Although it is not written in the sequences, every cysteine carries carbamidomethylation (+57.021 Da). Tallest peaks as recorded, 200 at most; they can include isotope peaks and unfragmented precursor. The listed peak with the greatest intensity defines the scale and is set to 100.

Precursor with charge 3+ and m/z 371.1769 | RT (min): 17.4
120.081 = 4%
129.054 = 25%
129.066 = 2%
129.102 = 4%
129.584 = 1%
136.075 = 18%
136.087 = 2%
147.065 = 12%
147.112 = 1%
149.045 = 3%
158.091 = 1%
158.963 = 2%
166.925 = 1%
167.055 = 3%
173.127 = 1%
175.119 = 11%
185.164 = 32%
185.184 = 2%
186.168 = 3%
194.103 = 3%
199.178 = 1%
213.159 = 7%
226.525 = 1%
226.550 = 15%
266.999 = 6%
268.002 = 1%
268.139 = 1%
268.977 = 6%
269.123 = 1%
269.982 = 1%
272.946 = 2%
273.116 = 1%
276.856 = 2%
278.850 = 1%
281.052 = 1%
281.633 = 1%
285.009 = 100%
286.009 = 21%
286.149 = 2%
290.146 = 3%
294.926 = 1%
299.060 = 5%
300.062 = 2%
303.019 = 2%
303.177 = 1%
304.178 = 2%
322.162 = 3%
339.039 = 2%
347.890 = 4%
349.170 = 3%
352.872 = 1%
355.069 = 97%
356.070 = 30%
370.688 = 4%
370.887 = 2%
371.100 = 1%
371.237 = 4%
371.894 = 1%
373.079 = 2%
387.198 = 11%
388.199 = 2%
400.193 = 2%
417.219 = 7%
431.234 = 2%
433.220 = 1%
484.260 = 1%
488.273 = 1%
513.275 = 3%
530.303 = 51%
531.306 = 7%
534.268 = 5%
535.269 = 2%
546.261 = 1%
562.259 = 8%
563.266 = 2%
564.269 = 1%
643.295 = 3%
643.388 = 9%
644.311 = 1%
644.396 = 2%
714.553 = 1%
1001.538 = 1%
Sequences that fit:
  FREEYPDR (probable, 90%)
Modified residues: none
Formula: C49H70N14O16
Precursor mass error: -0.5 ppm
Matched intensity: 13%
Bonds covered: 6 of 7
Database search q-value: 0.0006
Measured neutral mass: 1110.509 Da
What each peak is: Imm-F at 120.08, Imm-Y at 136.08, y1-NH3 at 158.09, y1 at 175.12, y3^2 at 194.10, y2-NH3 at 273.12, b4^2 at 281.63, y2 at 290.15, b2 at 304.18, y3 at 387.20, y3 isotope at 388.20, b3 at 433.22, a4 at 534.27, a4 isotope at 535.27, b4 at 562.26, b4 isotope at 563.27, b4 2nd isotope at 564.27

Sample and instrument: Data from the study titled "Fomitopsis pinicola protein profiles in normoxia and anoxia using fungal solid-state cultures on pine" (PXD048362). In terms of species, the sample is from Fomitopsis pinicola. The peptides come from proteins digested with trypsin. Recorded on Orbitrap Exploris 480.